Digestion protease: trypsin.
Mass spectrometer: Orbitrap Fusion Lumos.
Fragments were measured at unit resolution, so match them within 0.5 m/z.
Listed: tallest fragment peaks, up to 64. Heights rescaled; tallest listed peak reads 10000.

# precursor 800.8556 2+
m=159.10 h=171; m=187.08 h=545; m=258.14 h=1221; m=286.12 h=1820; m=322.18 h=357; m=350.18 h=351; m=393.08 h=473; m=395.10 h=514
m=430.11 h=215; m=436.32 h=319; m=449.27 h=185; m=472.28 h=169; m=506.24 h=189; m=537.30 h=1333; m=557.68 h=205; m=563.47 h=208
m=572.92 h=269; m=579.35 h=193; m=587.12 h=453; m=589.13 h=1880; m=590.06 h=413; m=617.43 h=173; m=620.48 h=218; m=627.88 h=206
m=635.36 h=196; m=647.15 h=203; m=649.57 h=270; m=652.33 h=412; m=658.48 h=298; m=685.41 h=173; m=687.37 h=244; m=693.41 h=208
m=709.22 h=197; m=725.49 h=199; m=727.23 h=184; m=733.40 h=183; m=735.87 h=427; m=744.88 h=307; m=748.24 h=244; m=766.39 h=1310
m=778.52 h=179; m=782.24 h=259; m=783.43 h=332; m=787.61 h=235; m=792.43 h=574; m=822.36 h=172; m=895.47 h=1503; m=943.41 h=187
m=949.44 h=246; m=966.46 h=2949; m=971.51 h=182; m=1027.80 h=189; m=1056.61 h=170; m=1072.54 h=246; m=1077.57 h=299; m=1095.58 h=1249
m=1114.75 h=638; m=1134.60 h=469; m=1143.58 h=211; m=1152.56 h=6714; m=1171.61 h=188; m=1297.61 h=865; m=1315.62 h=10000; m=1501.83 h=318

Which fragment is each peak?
[(1315.62, "y11"), (1152.56, "y10"), (966.46, "y8"), (286.12, "b2"), (895.47, "y7"), (537.30, "y4"), (766.39, "y6"), (1095.58, "y9"), (258.14, "a2"), (1297.61, "y11-H2O"), (1134.60, "y10-H2O"), (652.33, "y5"), (436.32, "y3"), (1501.83, "y12"), (1077.57, "y9-H2O"), (658.48, "y11 2+"), (506.24, "b4"), (449.27, "b3"), (159.10, "immonium W")]

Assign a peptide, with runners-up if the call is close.
VWYGEAENDTFNR
Confidence in the match: high
Could also be: none

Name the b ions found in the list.
b2, b3 and b4.

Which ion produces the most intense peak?
The signal at m/z 1315.62 corresponds to y11, namely the last 11 residues (YGEAENDTFNR), charge 1+.